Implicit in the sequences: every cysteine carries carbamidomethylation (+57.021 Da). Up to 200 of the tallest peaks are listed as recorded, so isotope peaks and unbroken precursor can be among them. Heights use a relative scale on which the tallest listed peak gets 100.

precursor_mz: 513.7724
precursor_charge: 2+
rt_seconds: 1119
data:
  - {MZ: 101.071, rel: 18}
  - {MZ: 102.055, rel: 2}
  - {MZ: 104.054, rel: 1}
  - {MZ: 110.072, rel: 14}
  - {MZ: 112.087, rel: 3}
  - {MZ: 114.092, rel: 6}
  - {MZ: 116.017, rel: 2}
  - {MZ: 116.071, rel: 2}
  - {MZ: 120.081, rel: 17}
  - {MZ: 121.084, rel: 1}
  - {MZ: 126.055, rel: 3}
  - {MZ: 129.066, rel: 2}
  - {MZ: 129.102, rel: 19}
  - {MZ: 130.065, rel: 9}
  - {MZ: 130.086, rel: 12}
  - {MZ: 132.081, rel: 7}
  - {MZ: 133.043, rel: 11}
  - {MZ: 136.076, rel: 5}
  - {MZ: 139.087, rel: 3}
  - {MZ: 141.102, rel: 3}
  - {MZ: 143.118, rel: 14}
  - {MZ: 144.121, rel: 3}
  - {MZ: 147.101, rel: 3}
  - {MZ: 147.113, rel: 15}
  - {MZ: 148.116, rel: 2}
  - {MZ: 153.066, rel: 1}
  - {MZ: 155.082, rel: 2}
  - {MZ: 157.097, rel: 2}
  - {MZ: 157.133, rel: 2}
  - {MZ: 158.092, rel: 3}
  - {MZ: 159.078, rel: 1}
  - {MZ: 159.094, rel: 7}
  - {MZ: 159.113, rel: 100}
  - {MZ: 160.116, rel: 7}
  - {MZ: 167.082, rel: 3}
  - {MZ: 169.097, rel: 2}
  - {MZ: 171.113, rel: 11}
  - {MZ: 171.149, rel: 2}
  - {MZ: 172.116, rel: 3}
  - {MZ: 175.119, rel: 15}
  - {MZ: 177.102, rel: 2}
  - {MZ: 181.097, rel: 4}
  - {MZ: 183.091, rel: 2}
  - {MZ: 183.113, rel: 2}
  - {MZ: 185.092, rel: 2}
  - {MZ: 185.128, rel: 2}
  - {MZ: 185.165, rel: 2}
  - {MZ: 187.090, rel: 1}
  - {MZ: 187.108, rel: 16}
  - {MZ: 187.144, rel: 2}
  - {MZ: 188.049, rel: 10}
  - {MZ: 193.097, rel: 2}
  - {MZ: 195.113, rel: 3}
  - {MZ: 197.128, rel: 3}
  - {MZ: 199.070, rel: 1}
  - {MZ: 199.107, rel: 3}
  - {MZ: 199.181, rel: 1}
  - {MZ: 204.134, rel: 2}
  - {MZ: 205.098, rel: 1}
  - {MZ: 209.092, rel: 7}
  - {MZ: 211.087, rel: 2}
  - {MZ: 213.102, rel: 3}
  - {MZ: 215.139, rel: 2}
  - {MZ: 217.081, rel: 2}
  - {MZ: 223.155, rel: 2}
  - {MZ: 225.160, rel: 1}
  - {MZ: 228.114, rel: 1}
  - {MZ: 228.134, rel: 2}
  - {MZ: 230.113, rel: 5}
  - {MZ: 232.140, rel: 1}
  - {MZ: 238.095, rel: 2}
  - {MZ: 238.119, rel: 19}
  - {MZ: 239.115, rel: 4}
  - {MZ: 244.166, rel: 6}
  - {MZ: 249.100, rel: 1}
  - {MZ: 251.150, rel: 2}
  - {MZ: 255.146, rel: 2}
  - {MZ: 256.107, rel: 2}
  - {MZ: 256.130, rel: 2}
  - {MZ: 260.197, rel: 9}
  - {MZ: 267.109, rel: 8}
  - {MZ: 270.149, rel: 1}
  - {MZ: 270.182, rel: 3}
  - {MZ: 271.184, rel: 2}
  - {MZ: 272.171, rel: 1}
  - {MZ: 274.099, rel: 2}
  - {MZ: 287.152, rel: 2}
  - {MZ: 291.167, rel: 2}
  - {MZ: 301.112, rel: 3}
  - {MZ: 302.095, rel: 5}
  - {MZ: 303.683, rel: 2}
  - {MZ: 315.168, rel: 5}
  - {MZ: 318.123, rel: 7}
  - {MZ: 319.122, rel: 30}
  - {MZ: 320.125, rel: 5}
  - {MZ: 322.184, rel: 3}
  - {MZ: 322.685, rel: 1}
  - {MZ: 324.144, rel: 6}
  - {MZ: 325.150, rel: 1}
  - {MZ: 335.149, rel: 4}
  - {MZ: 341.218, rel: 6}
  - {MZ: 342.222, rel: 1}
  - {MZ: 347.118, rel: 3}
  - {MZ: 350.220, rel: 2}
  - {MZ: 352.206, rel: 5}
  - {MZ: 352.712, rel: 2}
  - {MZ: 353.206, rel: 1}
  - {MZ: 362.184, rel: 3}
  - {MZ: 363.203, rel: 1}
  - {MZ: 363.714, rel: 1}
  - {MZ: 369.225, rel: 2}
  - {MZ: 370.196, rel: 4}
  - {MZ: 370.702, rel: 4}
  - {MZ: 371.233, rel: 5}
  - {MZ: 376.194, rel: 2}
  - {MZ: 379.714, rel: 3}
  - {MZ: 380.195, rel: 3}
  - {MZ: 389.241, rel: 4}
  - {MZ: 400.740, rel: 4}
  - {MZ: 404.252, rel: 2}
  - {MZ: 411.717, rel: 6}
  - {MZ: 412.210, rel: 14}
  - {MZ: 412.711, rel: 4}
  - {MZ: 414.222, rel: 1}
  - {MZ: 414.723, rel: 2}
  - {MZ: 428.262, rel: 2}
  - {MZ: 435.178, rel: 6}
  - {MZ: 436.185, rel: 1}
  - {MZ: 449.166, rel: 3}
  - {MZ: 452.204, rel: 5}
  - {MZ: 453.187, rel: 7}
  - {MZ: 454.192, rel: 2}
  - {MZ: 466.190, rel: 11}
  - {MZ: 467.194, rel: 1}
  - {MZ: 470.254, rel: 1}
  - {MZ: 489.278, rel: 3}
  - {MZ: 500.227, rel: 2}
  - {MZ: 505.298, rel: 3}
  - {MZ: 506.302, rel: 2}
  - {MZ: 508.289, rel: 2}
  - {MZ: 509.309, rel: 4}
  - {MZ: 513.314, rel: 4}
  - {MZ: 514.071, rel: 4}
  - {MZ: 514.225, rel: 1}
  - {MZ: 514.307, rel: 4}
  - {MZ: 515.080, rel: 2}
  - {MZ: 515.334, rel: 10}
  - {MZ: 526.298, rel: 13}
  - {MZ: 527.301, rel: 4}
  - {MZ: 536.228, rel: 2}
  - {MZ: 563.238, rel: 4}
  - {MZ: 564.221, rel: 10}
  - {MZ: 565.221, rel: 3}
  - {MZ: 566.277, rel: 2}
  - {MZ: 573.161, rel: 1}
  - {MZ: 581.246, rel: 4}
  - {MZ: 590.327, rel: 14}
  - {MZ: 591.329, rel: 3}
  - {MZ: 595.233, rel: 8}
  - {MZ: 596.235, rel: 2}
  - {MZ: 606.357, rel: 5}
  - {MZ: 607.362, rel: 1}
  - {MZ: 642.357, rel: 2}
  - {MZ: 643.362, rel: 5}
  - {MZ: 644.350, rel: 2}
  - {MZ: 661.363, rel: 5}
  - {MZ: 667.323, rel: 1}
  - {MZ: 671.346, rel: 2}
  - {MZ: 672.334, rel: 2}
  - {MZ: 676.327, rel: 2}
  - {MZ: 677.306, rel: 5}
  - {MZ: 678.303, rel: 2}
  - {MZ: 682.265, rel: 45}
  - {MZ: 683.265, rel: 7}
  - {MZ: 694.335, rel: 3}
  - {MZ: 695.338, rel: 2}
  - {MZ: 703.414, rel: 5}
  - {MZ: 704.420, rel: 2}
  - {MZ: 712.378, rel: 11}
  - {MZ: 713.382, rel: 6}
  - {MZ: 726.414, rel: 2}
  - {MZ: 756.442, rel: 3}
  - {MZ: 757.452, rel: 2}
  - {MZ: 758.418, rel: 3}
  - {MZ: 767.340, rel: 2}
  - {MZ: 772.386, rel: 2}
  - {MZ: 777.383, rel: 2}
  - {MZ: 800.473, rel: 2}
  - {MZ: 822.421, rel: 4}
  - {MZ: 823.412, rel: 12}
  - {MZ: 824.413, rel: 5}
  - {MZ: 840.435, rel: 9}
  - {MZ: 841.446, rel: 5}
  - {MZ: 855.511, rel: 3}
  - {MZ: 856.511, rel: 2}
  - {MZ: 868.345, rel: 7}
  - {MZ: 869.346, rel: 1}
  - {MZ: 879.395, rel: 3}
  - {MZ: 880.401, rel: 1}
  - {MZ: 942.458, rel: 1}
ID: SVQWHELK, probability 99%
Formula: C47H71N13O13
Calculated monoisotopic mass: 1025.5294 Da
Error: +0.8 ppm
Intensity explained: 36%
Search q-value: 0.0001
Protein: Uncharacterized protein (CHLRE_08g364000v5, A0A2K3DGQ3)
Species: Chlamydomonas reinhardtii
Precursor neutral mass: 1025.530 Da
Explained peaks:
* 147.113 = y1
* 260.197 = y2
* 389.241 = y3
* 526.298 = y4
* 712.378 = y5
* 840.435 = y6
* 470.254 = y7^2
* 187.108 = b2
* 315.168 = b3
* 767.340 = b6
* 129.102 = y1-18
* 130.086 = y1-17
* 371.233 = y3-18
* 508.289 = y4-18
* 822.421 = y6-18
* 823.412 = y6-17
* 411.717 = y6-18^2
* 412.210 = y6-17^2
* 169.097 = b2-18
* 159.113 = a2
* 362.184 = int HEL-18
* 380.195 = int HEL
* 435.178 = int WHE-18
* 452.204 = int QWH
* 453.187 = int WHE
* 581.246 = int QWHE
* 101.071 = immonium Q
* 102.055 = immonium E
* 110.072 = immonium H
* 159.094 = immonium W
* 148.116 = y1 isotope
* 160.116 = a2 isotope
* 412.711 = y6-17^2 isotope
* 436.185 = int WHE-18 isotope
* 454.192 = int WHE isotope
* 527.301 = y4 isotope
* 713.382 = y5 isotope
* 824.413 = y6-17 isotope
Probable co-eluting peptide: CWSEMCR, 2+, precursor 514.69. Ions: y1 175.119, y2 335.149, b2 347.118, y3 466.190, y4 595.233, y5 682.265, y6 868.345

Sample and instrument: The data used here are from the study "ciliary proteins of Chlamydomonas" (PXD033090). organism=Chlamydomonas reinhardtii. Protein digestion was performed with trypsin. Note that the data were acquired on Q Exactive HF with HCD fragmentation.